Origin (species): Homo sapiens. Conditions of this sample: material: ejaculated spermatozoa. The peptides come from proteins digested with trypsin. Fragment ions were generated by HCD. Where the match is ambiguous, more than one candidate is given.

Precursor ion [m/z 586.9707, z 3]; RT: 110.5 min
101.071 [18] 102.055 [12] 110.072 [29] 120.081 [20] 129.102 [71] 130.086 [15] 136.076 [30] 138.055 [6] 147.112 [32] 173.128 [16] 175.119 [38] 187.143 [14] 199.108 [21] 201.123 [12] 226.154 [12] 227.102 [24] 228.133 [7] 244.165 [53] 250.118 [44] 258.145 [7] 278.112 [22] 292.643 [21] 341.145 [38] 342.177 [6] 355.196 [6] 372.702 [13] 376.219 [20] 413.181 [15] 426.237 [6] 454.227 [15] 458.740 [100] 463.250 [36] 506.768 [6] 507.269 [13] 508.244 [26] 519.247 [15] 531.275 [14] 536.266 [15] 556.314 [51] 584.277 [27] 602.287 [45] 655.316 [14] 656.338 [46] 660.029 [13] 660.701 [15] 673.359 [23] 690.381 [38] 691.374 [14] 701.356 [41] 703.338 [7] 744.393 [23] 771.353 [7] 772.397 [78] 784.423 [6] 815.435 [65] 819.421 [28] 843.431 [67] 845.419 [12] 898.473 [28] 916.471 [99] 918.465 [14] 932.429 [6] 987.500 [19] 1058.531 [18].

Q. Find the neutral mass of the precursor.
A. 1757.890 Da [(m/z − 1.00728) × 3].

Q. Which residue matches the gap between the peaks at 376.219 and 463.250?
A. The separation is 87.031, consistent with serine (S) at residue mass 87.032.

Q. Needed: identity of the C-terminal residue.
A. Lysine (K).

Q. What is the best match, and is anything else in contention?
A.
1. SREQTVAAPENISTQK (prob. 99%)

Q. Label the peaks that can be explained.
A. 147.11 y1+, 376.22 y3+, 463.25 y4+, 690.38 y6+, 819.42 y7+, 916.47 y8+, 458.74 y8++, 987.50 y9+, 1058.53 y10+, 602.29 b5+, 701.36 b6+, 772.40 b7+, 843.43 b8+, 129.10 y1-H2O+, 130.09 y1-NH3+, 258.15 y2-NH3+, 673.36 y6-NH3+, 584.28 b5-H2O+, 292.64 b5-H2O++, 342.18 b6-H2O++, 744.39 a7+, 815.44 a8+, 173.13 int(TV-CO), 199.11 int(PE-CO), 201.12 int(TV), 227.10 int(PE), 228.13 int(NI), 341.15 int(PEN), 454.23 int(PENI), 101.07 immonium Q, 102.06 immonium E

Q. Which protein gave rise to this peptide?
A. Protein SPATA31F1 (SPATA31F1, Q6ZU69), residues 913 to 928.

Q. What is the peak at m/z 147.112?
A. m/z 147.112 is due to y1+, that is, the last residue (K), charge 1+.

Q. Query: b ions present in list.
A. b5, b6, b7 and b8.

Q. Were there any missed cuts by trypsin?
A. missed=1; after R2.